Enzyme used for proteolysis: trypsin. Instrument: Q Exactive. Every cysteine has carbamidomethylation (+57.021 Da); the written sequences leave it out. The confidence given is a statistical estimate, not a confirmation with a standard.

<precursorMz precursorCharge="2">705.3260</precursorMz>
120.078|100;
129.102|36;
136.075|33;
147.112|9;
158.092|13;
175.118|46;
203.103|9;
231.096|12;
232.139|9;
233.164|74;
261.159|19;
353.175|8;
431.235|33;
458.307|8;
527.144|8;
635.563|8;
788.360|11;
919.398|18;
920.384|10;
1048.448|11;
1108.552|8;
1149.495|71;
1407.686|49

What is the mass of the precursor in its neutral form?
1408.637 Da; that is (m/z − 1.00728) times 2.

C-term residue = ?
The residue is arginine (R).

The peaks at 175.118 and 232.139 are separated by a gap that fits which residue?
Here the gap is 57.021, a match for glycine (G) with its residue mass of 57.021.

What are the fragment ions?
175.118: y1
232.139: y2
431.235: y4
788.360: y7
919.398: y8
1048.448: y9
1149.495: y10
261.159: b2
158.092: y1-17
233.164: a2
203.103: int(TE-28)
231.096: int(TE)
120.078: immonium F

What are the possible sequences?
FITEMNQDAQGR 99%